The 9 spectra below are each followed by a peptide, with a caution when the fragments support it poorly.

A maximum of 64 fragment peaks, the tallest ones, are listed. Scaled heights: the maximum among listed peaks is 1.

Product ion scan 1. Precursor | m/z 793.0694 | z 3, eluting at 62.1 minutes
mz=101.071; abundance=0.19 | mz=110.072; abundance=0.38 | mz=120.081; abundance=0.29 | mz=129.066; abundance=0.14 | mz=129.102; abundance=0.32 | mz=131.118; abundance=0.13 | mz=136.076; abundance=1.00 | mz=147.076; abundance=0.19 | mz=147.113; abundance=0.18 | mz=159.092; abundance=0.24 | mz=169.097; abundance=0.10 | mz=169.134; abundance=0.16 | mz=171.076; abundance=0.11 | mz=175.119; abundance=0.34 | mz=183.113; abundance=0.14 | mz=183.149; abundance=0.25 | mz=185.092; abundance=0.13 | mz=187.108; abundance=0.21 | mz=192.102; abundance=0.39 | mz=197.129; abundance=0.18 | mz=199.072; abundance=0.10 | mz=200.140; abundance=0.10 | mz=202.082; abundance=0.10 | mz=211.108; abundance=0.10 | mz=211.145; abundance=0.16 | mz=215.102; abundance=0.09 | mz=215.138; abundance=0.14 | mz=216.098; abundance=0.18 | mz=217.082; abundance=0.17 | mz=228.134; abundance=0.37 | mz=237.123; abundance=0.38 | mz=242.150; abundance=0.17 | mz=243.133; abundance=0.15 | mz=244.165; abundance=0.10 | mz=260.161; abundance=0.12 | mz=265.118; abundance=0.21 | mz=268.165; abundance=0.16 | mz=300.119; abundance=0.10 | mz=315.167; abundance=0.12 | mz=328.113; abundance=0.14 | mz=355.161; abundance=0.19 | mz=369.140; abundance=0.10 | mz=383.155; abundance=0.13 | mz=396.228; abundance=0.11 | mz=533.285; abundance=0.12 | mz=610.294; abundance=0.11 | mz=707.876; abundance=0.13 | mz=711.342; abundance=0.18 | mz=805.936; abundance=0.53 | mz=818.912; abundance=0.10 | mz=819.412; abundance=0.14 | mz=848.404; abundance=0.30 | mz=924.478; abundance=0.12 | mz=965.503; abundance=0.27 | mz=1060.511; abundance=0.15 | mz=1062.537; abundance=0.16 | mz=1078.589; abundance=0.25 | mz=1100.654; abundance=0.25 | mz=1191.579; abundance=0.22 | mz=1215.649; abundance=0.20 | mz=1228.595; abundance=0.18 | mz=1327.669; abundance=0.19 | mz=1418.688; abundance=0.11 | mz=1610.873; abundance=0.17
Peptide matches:
- LNSQSPIFANIETIHTYQGSR selected as M+1 (very high, 98%)
Interpreted peaks: imm Q 101.071, imm H 110.072, imm F 120.081, imm Y 136.076, y1 175.119, a2 200.140, b2-17 211.108, b2 228.134, b3 315.167, y5 610.294, y6 711.342, y14(2+) 818.912, y14(2+)+i 819.412, y7 848.404, b17(2+) 965.503, y9 1062.537, y10 1191.579, y12 1418.688

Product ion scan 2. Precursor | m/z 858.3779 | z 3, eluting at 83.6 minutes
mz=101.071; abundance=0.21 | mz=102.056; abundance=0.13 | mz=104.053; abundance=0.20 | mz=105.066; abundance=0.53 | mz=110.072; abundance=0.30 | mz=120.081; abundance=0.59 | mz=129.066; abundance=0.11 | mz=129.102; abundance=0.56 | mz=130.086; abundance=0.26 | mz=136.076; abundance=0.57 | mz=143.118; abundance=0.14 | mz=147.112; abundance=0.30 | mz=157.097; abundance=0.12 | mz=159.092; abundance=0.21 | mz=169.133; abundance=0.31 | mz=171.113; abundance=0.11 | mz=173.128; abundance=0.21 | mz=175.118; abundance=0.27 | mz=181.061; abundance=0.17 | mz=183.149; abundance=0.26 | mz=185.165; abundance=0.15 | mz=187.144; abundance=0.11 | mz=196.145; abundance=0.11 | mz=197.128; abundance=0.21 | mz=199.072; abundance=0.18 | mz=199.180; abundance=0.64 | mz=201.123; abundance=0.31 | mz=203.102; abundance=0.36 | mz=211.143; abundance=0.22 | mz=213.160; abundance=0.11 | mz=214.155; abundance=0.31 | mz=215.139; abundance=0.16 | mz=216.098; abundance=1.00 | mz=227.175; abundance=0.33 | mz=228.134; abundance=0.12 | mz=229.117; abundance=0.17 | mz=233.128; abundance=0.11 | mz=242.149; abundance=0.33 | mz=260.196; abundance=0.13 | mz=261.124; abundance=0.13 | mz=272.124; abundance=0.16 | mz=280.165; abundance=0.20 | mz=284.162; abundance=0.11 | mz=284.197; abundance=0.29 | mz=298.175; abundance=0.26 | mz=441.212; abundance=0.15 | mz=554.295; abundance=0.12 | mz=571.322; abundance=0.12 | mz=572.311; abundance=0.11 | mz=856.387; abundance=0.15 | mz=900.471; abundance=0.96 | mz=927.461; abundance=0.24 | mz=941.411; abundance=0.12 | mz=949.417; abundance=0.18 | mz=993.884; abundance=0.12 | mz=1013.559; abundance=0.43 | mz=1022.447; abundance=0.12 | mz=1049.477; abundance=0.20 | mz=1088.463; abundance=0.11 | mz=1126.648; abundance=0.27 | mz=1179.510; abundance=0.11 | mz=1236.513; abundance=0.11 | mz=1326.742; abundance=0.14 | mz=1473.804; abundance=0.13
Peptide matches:
- SQMESIADNEEDDETLLQNILK and a calcium ion in place of two protons (+37.947 Da), position not fixed by the fragments (low, 40%)
Interpreted peaks: imm Q 101.071, imm E 102.056, imm M 104.053, y1-18 129.102, y1-17 130.086, y1 147.112, y3(2+) 187.144, b2-17 199.072, b2 216.098, y2 260.196, y14(2+) 856.387, y16(2+) 949.417, y18(2+) 1049.477, y20(2+) 1179.510

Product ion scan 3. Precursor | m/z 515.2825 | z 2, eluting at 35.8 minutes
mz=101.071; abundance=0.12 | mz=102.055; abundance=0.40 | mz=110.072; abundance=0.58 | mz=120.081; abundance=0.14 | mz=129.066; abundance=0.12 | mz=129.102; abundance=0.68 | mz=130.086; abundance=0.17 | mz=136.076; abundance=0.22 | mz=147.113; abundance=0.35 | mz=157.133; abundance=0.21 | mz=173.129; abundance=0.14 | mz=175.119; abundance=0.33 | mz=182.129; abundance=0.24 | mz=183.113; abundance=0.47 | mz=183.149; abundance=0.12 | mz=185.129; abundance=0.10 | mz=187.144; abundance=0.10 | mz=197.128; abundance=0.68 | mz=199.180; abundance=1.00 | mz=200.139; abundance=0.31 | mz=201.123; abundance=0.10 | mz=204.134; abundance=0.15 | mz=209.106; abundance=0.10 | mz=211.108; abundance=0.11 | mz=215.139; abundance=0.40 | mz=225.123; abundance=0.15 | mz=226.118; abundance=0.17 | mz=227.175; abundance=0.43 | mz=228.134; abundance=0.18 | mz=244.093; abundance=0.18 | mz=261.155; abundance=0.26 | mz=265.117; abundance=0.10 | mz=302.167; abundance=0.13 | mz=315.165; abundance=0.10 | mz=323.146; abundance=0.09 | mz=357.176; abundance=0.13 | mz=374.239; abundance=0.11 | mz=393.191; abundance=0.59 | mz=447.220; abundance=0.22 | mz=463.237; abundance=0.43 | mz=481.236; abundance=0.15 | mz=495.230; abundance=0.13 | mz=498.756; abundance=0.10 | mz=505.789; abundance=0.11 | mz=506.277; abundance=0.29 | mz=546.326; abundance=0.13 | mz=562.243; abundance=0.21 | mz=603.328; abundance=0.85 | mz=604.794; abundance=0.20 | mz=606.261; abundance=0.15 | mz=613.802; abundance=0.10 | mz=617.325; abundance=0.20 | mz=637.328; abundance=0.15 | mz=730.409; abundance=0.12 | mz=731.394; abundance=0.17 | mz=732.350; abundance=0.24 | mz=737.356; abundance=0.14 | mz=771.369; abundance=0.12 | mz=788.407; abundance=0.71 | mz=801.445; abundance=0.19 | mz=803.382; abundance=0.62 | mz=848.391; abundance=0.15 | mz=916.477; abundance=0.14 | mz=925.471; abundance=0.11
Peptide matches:
- ILAGIDNEGK (very high, 99%)
Interpreted peaks: imm E 102.055, y1-18 129.102, y1-17 130.086, y1 147.113, a2 199.180, y2 204.134, b2 227.175, y3-18 315.165, int AGID 357.176, y8-18(2+) 393.191, y4 447.220, prec-18(2+) 506.277, y5 562.243, y7 732.350, y8 803.382, y9 916.477

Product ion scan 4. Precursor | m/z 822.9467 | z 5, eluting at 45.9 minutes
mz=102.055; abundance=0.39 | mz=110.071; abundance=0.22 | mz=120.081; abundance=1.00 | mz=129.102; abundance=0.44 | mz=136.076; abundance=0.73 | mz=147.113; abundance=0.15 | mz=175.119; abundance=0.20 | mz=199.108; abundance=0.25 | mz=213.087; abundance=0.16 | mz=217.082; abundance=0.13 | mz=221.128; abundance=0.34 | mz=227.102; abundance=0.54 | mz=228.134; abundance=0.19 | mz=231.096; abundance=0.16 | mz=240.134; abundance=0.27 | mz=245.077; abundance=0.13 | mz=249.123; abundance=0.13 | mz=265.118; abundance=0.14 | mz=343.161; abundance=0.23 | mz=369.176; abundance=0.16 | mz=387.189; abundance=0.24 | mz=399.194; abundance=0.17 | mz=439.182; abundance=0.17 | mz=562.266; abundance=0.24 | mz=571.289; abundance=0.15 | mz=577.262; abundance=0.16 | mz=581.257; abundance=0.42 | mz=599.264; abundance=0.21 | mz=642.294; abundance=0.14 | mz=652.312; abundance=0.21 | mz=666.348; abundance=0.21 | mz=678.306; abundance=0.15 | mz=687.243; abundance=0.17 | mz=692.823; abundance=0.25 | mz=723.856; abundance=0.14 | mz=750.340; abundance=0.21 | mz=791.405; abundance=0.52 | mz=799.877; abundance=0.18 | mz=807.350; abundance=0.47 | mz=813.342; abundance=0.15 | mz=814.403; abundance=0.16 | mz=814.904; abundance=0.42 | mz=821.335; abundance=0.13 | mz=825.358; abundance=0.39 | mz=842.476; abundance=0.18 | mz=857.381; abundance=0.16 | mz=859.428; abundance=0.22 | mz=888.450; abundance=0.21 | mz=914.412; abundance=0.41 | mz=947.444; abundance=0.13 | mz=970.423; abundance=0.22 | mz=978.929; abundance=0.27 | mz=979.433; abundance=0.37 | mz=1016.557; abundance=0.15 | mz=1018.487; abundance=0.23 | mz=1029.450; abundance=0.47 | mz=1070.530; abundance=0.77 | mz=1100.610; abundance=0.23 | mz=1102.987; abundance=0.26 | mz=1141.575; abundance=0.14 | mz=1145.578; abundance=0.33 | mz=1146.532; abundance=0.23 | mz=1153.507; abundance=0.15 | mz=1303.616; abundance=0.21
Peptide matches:
- EKEPDPEPESEEDEYTFTENDVDTHQATTSSATHDK selected as M+2 (very high, 99%)
Interpreted peaks: a1 102.055, imm H 110.071, imm F 120.081, y1-18 129.102, imm Y 136.076, y1 147.113, int EP-28 199.108, int PD 213.087, int ES 217.082, int EP 227.102, int TE 231.096, b2-18 240.134, int ED 245.077, y7(3+) 249.123, int YT 265.118, b3-18 369.176, b3 387.189, y3 399.194, int EPDP 439.182, y5 571.289, b5-18 581.257, b5 599.264, y12(2+) 642.294, b6-18 678.306, int PESEED 687.243, y13(2+) 692.823, y14(2+) 750.340, y15(2+) 799.877, b7-18 807.350, b7 825.358, y16(2+) 857.381, y17(2+) 914.412, y9 947.444, y18-17(2+) 970.423, y18(2+) 978.929, y18(2+)+i 979.433, y10 1018.487, y19(2+) 1029.450, y20(2+) 1102.987, y11 1146.532, y21(2+) 1153.507

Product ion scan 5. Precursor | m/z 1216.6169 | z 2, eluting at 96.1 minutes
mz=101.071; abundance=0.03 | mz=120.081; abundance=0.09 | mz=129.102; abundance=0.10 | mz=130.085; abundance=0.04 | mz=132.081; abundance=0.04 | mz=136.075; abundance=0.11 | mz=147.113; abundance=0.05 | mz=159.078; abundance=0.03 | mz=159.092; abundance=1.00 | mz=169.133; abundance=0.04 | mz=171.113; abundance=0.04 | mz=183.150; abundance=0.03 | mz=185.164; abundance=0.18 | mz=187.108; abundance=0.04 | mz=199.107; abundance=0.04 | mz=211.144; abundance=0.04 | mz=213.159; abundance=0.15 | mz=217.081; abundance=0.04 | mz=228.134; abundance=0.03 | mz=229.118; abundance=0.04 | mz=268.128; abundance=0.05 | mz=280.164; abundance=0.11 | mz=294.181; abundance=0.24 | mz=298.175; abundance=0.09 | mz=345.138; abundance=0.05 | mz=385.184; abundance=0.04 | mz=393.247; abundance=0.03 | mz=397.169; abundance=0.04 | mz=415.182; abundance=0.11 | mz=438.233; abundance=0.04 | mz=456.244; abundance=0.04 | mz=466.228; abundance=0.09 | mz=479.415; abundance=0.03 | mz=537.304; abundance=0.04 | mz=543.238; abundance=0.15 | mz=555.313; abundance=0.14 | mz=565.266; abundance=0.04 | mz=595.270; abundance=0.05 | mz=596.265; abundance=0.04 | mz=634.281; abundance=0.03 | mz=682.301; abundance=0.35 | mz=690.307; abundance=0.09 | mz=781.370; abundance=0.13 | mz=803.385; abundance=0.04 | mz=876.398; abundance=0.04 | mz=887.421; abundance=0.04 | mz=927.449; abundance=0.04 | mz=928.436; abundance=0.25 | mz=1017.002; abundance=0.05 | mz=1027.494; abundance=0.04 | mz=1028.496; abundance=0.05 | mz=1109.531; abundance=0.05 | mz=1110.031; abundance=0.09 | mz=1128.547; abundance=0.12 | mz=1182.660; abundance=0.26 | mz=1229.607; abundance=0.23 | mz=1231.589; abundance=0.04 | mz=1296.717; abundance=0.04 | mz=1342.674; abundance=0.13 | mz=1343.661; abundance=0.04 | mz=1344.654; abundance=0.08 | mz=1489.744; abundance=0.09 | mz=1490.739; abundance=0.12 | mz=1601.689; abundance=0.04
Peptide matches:
- IVWPTSEQFLTTVFVSEGDFK selected as M+2 (very high, 98%)
Interpreted peaks: imm Q 101.071, imm F 120.081, y1-18 129.102, y1-17 130.085, y1 147.113, imm W 159.092, int PT-28 171.113, a2 185.164, int VS 187.108, int PT 199.107, b2 213.159, int SE 217.081, y2 294.181, int SEQ 345.138, int WPT 385.184, int PTSE 415.182, y4 466.228, int PTSEQ 543.238, y5 595.270, y6 682.301, int PTSEQF 690.307, y7 781.370, y8 928.436, y9 1027.494, y9+i 1028.496, y19(2+) 1109.531, y19(2+)+i 1110.031, y10 1128.547, y11 1229.607, y12 1342.674, y13 1489.744, y13+i 1490.739

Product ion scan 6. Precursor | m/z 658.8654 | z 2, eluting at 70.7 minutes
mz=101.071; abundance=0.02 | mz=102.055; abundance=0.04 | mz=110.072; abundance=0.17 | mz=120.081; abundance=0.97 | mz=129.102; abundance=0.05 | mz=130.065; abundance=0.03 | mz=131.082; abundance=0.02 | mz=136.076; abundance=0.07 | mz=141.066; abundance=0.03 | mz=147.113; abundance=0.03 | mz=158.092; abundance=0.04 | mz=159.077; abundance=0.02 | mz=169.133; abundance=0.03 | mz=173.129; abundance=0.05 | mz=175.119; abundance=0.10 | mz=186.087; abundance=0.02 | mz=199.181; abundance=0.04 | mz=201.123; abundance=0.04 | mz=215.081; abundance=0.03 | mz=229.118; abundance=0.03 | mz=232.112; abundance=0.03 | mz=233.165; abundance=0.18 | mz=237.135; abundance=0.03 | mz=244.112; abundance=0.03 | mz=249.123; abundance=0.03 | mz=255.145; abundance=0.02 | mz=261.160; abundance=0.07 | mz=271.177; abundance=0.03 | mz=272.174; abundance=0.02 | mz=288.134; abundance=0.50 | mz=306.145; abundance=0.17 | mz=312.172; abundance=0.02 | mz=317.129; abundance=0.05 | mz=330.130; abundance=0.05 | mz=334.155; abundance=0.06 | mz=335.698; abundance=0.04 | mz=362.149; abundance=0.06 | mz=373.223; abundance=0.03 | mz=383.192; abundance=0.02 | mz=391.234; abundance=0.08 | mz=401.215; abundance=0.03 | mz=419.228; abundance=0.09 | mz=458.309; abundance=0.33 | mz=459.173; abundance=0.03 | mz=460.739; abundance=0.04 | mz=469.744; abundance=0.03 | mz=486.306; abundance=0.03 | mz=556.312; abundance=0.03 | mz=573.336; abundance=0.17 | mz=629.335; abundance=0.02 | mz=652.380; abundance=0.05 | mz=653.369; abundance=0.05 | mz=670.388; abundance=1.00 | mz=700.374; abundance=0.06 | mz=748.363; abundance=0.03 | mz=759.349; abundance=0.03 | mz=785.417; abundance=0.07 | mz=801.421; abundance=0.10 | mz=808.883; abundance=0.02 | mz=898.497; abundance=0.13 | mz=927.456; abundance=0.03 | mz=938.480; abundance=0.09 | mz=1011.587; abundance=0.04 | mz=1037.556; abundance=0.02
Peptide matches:
- GTFIIDPN(deam)GILR (very high, 99%)
Interpreted peaks: imm F 120.081, a2 131.082, b2-18 141.066, y1-17 158.092, b2 159.077, y1 175.119, int ID-28 201.123, int ID 229.118, int FI-28 233.165, int TF 249.123, int FI 261.160, y2-17 271.177, b3-18 288.134, b3 306.145, y6(2+) 335.698, int PN(deam)GI 383.192, a4 391.234, b4-18 401.215, b4 419.228, y4 458.309, y5-17 556.312, y5 573.336, b6-18 629.335, y6-17 653.369, y6 670.388, y7 785.417, y8 898.497, y9 1011.587

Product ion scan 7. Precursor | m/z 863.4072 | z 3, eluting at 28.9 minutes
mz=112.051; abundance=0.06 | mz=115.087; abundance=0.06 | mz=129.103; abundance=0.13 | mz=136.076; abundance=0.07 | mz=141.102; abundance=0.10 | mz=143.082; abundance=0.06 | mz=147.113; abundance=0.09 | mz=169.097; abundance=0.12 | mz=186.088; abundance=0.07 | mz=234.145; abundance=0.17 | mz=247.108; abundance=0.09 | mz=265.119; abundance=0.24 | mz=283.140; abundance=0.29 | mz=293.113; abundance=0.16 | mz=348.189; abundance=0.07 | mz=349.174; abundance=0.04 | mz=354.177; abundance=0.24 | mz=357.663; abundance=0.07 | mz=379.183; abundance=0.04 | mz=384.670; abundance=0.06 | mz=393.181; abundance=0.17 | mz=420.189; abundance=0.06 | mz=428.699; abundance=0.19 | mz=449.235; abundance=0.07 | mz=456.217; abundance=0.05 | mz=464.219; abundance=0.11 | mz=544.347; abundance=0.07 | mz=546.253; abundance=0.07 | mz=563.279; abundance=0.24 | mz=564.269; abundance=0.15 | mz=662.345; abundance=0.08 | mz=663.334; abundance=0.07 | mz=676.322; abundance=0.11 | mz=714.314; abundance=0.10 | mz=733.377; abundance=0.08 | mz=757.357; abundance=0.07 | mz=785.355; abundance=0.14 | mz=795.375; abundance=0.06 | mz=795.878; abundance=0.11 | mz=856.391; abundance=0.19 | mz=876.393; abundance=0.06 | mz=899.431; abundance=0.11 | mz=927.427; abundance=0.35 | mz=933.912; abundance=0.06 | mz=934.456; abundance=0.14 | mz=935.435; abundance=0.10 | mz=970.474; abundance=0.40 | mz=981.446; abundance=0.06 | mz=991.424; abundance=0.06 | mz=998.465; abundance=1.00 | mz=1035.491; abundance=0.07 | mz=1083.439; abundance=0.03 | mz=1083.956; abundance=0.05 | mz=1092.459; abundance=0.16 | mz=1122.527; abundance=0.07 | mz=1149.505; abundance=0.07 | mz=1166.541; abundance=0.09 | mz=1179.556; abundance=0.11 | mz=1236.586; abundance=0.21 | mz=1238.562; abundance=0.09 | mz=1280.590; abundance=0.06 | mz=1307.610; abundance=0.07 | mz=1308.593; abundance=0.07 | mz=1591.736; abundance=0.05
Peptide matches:
- ERGEQNAAAAPANAGGSTSNAVNTNSK selected as M+1 (very high, 99%)
Interpreted peaks: int AA-28 115.087, y1-18 129.103, int AP-28 141.102, int AA 143.082, y1 147.113, int AP 169.097, int NA 186.088, y2 234.145, int PAN 283.140, y3 348.189, int APAN 354.177, b6(2+) 357.663, b7-17(2+) 384.670, b7(2+) 393.181, b8-17(2+) 420.189, b8(2+) 428.699, y4 449.235, b9(2+) 464.219, y5-17 546.253, y5 563.279, y6 662.345, b14(2+) 676.322, b6 714.314, y7 733.377, a7 757.357, b7 785.355, y17(2+) 795.375, y17(2+)+i 795.878, b8 856.391, a9 899.431, b9 927.427, y9 934.456, a10 970.474, b10-17 981.446, b10 998.465, y10 1035.491, y11 1122.527, b12 1166.541, y12 1179.556, y13 1236.586, b13 1280.590, y14 1307.610

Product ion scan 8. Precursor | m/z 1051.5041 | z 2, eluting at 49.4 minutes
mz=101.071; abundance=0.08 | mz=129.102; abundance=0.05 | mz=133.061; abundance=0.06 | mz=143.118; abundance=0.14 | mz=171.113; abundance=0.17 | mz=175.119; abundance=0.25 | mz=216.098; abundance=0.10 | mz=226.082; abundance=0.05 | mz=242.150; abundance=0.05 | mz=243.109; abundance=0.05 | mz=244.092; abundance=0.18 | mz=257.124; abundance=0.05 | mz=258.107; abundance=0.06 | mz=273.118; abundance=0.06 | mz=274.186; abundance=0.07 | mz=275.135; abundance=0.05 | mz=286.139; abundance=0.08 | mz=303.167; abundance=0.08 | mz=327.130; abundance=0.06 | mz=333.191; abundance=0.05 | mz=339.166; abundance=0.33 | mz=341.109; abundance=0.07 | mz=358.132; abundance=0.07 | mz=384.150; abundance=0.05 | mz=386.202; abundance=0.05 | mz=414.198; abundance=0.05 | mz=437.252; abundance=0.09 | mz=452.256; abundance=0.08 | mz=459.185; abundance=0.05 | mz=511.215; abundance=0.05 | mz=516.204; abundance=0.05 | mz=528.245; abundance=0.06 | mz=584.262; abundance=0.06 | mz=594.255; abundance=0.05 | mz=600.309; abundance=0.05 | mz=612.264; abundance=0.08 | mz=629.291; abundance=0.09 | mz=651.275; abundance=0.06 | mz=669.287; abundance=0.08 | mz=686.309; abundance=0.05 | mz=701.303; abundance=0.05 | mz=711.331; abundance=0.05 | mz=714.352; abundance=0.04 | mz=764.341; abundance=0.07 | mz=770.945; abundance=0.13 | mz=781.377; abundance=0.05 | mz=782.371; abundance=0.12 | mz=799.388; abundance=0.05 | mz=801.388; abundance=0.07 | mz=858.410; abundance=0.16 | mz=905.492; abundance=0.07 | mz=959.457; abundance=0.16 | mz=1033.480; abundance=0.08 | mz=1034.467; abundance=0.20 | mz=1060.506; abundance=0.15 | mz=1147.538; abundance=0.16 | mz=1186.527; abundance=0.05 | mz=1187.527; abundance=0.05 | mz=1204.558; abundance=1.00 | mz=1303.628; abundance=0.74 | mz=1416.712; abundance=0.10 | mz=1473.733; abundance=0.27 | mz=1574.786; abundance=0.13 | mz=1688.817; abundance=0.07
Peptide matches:
- AVDQNTGIVGSTTGSNYYVR (high, 90%)
Interpreted peaks: imm Q 101.071, a2 143.118, b2 171.113, y1 175.119, int NT 216.098, int QN 243.109, int DQ 244.092, int NTG 273.118, y2 274.186, b3 286.139, a4 386.202, b4 414.198, y3 437.252, int DQNT 459.185, b5-17 511.215, b5 528.245, y4 600.309, b6-17 612.264, b6 629.291, b7-17 669.287, b7 686.309, y5 714.352, b8-18 781.377, b8-17 782.371, b8 799.388, y6 801.388, y7 858.410, y8 959.457, y9 1060.506, y10 1147.538, y11-17 1187.527, y11 1204.558, y12 1303.628, y13 1416.712, y14 1473.733, y15 1574.786, y16 1688.817

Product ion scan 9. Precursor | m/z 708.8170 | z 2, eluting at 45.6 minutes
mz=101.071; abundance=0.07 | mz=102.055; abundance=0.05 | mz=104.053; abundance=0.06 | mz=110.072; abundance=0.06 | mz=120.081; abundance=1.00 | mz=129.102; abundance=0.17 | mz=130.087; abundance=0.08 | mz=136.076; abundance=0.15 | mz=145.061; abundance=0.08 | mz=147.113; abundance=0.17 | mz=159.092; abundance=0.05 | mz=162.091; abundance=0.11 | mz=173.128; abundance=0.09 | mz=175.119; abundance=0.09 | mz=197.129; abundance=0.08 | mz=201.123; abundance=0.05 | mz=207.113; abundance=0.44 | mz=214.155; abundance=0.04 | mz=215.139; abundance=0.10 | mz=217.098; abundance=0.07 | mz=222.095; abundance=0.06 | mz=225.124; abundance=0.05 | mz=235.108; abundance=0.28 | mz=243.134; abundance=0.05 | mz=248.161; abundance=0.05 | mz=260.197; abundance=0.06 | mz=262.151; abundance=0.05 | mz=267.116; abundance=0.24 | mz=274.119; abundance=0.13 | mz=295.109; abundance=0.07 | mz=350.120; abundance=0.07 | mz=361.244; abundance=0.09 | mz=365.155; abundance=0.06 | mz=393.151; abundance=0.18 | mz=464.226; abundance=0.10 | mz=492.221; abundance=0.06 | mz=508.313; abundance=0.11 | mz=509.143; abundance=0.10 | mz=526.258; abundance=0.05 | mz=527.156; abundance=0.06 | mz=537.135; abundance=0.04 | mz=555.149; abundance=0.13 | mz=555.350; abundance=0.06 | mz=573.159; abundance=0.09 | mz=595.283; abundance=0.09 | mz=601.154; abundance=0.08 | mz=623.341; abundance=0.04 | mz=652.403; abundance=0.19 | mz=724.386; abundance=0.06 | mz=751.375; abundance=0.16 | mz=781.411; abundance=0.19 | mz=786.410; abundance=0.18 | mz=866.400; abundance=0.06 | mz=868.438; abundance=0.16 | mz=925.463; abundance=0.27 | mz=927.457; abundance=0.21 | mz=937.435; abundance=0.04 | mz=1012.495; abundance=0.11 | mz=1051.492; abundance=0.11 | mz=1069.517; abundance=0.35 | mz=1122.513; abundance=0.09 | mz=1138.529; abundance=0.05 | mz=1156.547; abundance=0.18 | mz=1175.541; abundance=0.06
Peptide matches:
- MYANAN(deam)GVGFESR (high, 90%)
Interpreted peaks: imm E 102.055, imm M 104.053, imm F 120.081, imm Y 136.076, y1 175.119, y2 262.151, a2 267.116, b2 295.109, y5 595.283, y7 751.375, y8 866.400, y9 937.435, y10 1051.492, y11 1122.513

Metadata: Origin (species): Drosophila melanogaster. Enzymatic digestion was performed using trypsin. Instrument and fragmentation method: Q Exactive, HCD.